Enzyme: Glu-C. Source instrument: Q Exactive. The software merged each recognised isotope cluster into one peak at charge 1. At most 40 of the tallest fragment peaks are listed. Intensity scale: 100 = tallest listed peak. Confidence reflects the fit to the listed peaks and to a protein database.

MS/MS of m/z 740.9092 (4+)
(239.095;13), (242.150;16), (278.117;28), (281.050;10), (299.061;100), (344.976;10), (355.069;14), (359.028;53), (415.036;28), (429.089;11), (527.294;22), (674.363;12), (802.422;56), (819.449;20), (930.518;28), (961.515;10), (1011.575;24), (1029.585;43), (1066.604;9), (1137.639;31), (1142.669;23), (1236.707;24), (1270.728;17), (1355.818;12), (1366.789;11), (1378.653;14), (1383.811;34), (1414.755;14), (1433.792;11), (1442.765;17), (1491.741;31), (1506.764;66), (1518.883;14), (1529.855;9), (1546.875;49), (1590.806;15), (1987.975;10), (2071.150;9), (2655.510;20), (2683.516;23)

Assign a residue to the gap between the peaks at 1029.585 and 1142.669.
The gap equals 113.084 and corresponds to leucine or isoleucine (L/I), which has a residue mass of 113.084.

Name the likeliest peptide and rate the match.
LARADFQKVLQLYPNNKAAKTQLAVC(cam) (99%)

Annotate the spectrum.
242.15 = internal-LQ; 278.12 = y2; 527.29 = b5; 674.36 = b6; 802.42 = b7; 930.52 = b8; 961.52 = y9; 1011.58 = b9-H2O; 1029.59 = b9; 1142.67 = b10; 1270.73 = b11; 1355.82 = a12; 1366.79 = b12-NH3; 1383.81 = b12; 1414.76 = y13; 1518.88 = a13; 1529.86 = b13-NH3; 1546.88 = b13; 2071.15 = b18; 2655.51 = a24; 2683.52 = b24

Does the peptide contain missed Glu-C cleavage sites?
None.